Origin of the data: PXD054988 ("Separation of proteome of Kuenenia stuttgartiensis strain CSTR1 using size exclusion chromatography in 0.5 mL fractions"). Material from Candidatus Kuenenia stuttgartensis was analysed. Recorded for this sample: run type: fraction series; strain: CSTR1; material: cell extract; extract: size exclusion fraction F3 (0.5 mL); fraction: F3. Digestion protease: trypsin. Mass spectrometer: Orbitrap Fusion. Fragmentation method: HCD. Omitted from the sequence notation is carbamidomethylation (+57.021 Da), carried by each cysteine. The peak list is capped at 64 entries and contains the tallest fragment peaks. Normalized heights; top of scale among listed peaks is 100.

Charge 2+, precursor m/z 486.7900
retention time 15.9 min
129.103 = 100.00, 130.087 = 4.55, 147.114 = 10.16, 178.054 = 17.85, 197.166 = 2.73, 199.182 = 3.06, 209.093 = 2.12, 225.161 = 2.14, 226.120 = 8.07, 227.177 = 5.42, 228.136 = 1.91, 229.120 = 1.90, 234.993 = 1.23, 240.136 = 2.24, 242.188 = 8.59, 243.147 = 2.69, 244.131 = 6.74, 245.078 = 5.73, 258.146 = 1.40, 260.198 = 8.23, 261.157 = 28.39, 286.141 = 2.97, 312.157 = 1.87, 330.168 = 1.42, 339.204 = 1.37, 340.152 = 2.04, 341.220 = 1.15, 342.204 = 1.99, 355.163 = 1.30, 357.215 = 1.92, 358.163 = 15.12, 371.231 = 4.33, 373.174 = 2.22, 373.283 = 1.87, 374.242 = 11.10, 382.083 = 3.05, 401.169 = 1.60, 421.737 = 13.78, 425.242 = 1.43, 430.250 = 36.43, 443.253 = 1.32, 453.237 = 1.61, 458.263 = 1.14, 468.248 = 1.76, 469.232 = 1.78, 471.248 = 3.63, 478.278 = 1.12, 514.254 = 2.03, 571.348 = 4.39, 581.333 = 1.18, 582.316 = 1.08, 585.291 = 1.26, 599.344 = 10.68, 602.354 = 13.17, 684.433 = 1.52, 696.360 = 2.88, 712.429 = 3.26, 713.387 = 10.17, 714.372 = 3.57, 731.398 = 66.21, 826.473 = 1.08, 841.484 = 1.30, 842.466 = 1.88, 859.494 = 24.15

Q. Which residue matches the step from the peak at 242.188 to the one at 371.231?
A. Subtraction gives 129.043, which matches the residue mass of glutamate (E) (129.043).

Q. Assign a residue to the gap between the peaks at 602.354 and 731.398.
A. The gap amounts to 129.044; the matching residue is glutamate (E) at residue mass 129.043.

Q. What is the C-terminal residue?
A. Lysine (K)

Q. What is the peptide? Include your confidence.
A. IKEDIINK
Confidence: 0.95

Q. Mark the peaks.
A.
y(1) +K	147.11
y(2) +N	261.16
y(3) +I	374.24
y(5) +DI	602.35
y(6) +E	731.40
y(7) +K	859.49
y(7)++	430.25
b(2) +IK	242.19
b(3) +E	371.23
b(5) +DI	599.34
b(6) +I	712.43
b(7) +N	826.47
y(1)-H2O	129.10
y(1)-NH3	130.09
y(2)-H2O	243.15
y(2)-NH3	244.13
y(3)-NH3	357.22
y(6)-H2O	713.39
y(6)-NH3	714.37
y(7)-H2O	841.48
y(7)-NH3	842.47
y(7)-NH3++	421.74
b(2)-NH3	225.16
b(4)-H2O	468.25
b(4)-NH3	469.23
b(5)-H2O	581.33
b(5)-NH3	582.32
a(5)	571.35
a(6)	684.43
prec-NH3++	478.28
internal II-CO	199.18
internal II	227.18
internal IN	228.14
internal DI	229.12
internal KE-H2O	240.14
internal ED	245.08
internal KE	258.15
internal EDI-H2O	340.15
internal IIN	341.22
internal DII	342.20
internal KED-H2O	355.16
internal EDI	358.16
internal KED	373.17
internal EDII	471.25

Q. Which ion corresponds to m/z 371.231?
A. The annotation at m/z 371.231 is b(3), which stands for the first 3 residues (IKE), charge 1+.

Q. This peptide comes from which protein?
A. Multifunctional fusion protein (secF, A0A6G7GKN5, Kuenenia stuttgartiensis), residues 862 to 869 (other genes whose proteins hold it: 1).